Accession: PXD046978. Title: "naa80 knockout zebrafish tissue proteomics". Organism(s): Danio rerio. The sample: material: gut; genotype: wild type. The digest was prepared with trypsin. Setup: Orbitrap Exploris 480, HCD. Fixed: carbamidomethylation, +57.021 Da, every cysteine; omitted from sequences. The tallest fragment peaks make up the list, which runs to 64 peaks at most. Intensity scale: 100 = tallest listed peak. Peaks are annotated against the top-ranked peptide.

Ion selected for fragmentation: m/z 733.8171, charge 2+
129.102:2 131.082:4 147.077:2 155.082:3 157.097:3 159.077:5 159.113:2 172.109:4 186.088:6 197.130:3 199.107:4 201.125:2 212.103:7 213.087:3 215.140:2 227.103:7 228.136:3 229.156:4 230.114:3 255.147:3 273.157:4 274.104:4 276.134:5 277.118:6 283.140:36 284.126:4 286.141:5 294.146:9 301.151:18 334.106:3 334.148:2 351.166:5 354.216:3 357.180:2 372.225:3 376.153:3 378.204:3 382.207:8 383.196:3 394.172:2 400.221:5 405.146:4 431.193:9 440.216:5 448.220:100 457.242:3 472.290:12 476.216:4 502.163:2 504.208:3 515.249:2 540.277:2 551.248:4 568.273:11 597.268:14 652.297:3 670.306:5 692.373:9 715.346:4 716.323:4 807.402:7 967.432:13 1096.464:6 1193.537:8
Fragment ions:
m/z 472.290: y4
m/z 692.373: y6
m/z 807.402: y7
m/z 967.432: y8
m/z 1193.537: y10
m/z 597.268: y10^2+
m/z 159.077: b2
m/z 274.104: b3
m/z 131.082: a2
Potential peptides:
- SADPECDGYPSLR 0.99
PTMs: only the fixed ones | Calculated mass: 1465.6144 Da | Protein's organism: Danio rerio | Observed mass: 1465.620 Da | Cleavage: one end was not made by the enzyme | Residues whose order the peaks leave open: S1-A2, P4-E5, G8-Y9, P10-R13